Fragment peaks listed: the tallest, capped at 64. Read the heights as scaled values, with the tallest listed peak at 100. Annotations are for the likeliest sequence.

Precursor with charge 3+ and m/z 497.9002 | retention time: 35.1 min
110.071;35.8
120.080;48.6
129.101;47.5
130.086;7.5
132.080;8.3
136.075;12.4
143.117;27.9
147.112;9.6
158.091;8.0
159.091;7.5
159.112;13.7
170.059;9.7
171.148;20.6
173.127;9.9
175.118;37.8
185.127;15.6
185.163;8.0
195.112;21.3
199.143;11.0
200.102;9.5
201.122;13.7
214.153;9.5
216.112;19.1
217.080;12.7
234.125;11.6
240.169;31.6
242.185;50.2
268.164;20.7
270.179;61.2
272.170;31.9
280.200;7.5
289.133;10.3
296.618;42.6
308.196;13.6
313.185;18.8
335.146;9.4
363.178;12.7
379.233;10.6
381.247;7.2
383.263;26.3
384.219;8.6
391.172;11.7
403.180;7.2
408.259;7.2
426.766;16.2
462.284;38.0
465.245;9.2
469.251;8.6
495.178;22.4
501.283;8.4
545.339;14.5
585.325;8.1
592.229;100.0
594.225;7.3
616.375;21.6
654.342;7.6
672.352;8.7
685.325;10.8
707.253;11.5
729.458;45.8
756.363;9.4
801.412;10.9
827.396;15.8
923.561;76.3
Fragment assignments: 175.118: y1, 335.146: y2, 495.178: y3, 592.229: y4, 296.618: y4++, 707.253: y5, 270.179: b2, 383.263: b3, 585.325: b5, 672.352: b6, 158.091: y1-NH3, 654.342: b6-H2O, 129.101: a1, 242.185: a2, 403.180: ISDS internal
Candidates, best first:
- [+57.0215]-VLISDSLDPC[+57.0215]C[+57.0215]R [70%]

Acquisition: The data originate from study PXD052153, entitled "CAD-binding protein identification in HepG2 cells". This one is from Homo sapiens. Recorded for this sample: strain: HepG2; material: cell lysate; genotype: stable expression of FLAG-tagged CAD; treatment: pull-down with bait FLAG-CAD; extract: anti-FLAG M2 affinity purification, on-bead tryptic digest. Proteins were digested with trypsin. For these measurements the instrument was Q Exactive and fragmentation was done by HCD.